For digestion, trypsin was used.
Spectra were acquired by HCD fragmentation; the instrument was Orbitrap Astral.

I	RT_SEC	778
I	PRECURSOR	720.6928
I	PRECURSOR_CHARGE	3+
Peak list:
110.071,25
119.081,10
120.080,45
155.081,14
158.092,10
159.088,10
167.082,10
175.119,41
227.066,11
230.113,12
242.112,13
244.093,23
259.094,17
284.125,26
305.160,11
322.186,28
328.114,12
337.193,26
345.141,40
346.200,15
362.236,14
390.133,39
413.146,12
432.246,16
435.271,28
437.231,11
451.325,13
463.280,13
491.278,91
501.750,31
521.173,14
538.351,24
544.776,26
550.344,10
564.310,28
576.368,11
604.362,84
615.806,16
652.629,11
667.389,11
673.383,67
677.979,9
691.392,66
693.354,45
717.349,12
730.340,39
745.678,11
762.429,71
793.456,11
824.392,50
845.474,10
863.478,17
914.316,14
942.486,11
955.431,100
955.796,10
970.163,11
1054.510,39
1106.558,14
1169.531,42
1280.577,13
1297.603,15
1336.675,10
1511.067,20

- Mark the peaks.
  175.119 y(1)+ | 322.186 y(2)+ | 435.271 y(3)+ | 564.310 y(4)+ | 693.354 y(5)+ | 824.392 y(6)+ | 955.431 y(7)+ | 1054.510 y(8)+ | 1169.531 y(9)+ | 1297.603 y(10)+ | 362.236 b(1)+ | 491.278 b(2)+ | 604.362 b(3)+ | 691.392 b(4)+ | 762.429 b(5)+ | 863.478 b(6)+ | 1106.558 b(8)+ | 1336.675 b(10)+ | 158.092 y(1)-NH3+ | 305.160 y(2)-NH3+ | 1280.577 y(10)-NH3+ | 673.383 b(4)-H2O+ | 845.474 b(6)-H2O+ | 463.280 a(2)+ | 576.368 a(3)+ | 230.113 internal TQ | 244.093 internal QD | 259.094 internal EE | 345.141 internal TQD | 390.133 internal MEE | 521.173 internal MMEE | 120.080 immonium F

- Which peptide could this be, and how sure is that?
  (+304.21)-GEISATQDVMMEEIFR, probability 0.99